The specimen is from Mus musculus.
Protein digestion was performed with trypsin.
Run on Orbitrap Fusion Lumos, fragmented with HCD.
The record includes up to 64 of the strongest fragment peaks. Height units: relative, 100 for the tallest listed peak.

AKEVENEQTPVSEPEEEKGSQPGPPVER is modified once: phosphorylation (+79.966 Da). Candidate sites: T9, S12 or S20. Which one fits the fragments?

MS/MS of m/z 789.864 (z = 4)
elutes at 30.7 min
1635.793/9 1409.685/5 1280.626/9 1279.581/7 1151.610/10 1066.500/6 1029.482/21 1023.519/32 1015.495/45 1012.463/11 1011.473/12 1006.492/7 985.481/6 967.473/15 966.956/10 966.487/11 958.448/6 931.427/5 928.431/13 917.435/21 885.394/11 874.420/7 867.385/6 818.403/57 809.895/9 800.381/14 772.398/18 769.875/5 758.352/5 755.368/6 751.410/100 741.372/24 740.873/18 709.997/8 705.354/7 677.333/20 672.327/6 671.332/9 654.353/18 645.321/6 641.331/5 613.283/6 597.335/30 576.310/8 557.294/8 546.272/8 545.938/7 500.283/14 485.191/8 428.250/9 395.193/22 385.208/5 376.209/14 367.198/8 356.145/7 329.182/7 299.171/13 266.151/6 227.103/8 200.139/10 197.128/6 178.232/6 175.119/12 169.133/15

The observation of y19^3+ at 709.997 and b9 at 1029.482 is consistent with S12 and inconsistent with T9. y15^2+ at 818.403, y9 at 966.487 and y10 at 1023.519 can be explained by S12 but not by S20. Site: S12. Peptide: AKEVENEQTPVS[Phospho]EPEEEKGSQPGPPVER.

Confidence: very high
Peak assignments:
PV-28 internal: 169.133
y1: 175.119
PV internal: 197.128
b2: 200.139
EP internal: 227.103
y5^2+: 299.171
b3: 329.182
EPE internal: 356.145
y7-18^2+: 367.198
y7^2+: 376.209
b4: 428.250
y4: 500.283
y15^3+: 545.938
y15^3+ isotope: 546.272
b5: 557.294
y11^2+: 576.310
y5: 597.335
PEEEK internal: 613.283
y6: 654.353
b6: 671.332
y13^2+: 705.354
y19^3+: 709.997
y7: 751.410
y14^2+: 769.875
b7: 800.381
y15-17^2+: 809.895
y15^2+: 818.403
y23^3+: 867.385
y16-17^2+: 874.420
y17-98^2+: 917.435
b8: 928.431
y9: 966.487
y18-98^2+: 966.956
y10-17: 1006.492
b9-18: 1011.473
b9-17: 1012.463
y19-98^2+: 1015.495
y10: 1023.519
b9: 1029.482
y11: 1151.610
y13: 1409.685
y15: 1635.793